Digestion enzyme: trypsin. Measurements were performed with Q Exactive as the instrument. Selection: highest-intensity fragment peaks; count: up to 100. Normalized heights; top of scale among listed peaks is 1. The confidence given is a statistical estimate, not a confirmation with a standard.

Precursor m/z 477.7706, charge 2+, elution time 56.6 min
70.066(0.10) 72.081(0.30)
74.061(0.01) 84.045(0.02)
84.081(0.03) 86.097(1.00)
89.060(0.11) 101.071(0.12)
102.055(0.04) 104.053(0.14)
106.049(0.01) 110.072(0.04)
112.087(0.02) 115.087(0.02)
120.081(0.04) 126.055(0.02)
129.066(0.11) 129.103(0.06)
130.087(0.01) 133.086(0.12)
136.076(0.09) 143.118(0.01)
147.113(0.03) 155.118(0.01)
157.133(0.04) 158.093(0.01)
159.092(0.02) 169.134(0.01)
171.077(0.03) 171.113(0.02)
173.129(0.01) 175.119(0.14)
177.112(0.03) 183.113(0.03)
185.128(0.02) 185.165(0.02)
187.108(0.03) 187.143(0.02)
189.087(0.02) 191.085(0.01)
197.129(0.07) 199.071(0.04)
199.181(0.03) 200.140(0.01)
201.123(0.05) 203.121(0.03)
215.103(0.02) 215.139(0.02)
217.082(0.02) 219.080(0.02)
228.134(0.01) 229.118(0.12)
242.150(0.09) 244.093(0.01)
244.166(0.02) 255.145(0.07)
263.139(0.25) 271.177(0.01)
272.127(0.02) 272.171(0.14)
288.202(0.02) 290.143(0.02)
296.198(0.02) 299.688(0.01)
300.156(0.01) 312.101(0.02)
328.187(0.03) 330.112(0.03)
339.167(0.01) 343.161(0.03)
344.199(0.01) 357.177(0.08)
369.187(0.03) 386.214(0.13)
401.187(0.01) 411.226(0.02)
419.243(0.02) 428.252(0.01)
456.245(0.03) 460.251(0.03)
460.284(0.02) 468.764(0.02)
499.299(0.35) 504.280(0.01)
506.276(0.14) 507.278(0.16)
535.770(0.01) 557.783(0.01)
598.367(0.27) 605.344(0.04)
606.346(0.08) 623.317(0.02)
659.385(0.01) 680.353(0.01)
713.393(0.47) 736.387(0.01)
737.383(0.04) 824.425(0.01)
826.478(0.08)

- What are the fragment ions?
  y1 +R	175.119
y2 +P	272.171
y3 +N	386.214
y4 +L	499.299
y5 +V	598.367
y5++	299.688
y6 +D	713.393
y7 +L	826.478
b2 +GA	129.066
b3 +L	242.150
b4 +D	357.177
b5 +V	456.245
y1-NH3	158.093
y2-NH3	255.145
y3-NH3	369.187
b4-H2O	339.167
a2	101.071
a5	428.252
precursor-H2O++	468.764
int(AL-CO)	157.133
int(AL)	185.128
int(DV-CO)	187.108
int(LN-CO)	200.140
int(LD-CO)	201.123
int(DV)	215.103
int(LN)	228.134
int(LD)	229.118
int(ALD)	300.156
int(LDV)	328.187
imm(P)	70.066
imm(V)	72.081
imm(L/I)	86.097
imm(R-NH3)	112.087

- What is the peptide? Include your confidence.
  GALDVLNPR
Confidence: very strong, 99%
Also possible: none
Likely also present: ESMVSMLR, charge 2, m/z 476.73; its peaks: b2 217.082, y2 288.202, y3 419.243, y4 506.276, y5 605.344, y6 736.387